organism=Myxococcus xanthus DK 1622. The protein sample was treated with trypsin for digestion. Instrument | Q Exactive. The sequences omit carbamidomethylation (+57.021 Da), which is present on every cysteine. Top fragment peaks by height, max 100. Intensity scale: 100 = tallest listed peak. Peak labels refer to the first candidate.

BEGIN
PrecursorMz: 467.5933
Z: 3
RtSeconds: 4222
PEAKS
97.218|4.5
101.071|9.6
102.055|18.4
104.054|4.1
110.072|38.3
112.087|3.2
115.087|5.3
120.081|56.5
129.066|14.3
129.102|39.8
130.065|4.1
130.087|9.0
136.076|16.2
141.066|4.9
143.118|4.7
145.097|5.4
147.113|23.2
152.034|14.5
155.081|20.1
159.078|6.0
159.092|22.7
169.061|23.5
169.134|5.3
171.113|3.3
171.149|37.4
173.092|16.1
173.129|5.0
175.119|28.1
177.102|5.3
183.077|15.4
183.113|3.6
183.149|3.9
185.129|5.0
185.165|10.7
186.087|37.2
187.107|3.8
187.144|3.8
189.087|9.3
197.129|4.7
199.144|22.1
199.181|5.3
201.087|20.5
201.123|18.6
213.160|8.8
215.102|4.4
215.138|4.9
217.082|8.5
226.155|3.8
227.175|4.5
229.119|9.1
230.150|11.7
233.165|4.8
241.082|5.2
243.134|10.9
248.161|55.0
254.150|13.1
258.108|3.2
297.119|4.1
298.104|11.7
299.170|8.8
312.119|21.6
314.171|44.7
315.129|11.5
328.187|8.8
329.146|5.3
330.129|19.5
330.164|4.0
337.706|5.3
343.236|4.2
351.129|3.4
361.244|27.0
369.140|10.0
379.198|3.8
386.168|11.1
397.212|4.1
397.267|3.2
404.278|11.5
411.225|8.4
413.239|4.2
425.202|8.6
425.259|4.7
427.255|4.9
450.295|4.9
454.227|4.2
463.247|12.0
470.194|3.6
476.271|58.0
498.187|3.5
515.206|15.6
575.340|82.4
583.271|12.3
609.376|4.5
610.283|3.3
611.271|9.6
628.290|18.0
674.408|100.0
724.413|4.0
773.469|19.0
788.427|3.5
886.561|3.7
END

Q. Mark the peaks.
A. y1 147.11, y2 248.16, y3 361.24, y4 476.27, y5 575.34, y6 674.41, y6++ 337.71, y7 773.47, y8 886.56, b2 186.09, b3 315.13, b4 386.17, b5 515.21, b6 628.29, y1-H2O 129.10, y1-NH3 130.09, y2-H2O 230.15, y3-H2O 343.24, b2-NH3 169.06, b3-H2O 297.12, b3-NH3 298.10, b4-NH3 369.14, b5-NH3 498.19, b6-H2O 610.28, b6-NH3 611.27, internal VV-CO 171.15, internal EA-CO 173.09, internal EA-H2O 183.08, internal LV-CO 185.17, internal VD-CO 187.11, internal LT-CO 187.14, internal LT-H2O 197.13, internal VV 199.14, internal EA 201.09, internal DL-CO 201.12, internal LV 213.16, internal VD 215.10, internal LT 215.14, internal DL 229.12, internal EL 243.13, internal QE 258.11, internal EAE-H2O 312.12, internal AEL 314.17, internal VDL 328.19, internal QEA 329.15, internal EAE 330.13, internal DLT 330.16, internal AELV 413.24, internal VVDL 427.26, immonium Q 101.07, immonium E 102.06

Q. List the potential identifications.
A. GQEAELVVVDLTK (firm, 99%)

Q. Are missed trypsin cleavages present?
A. None were missed.

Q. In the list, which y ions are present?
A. y1, y2, y3, y4, y5, y6, y7 and y8.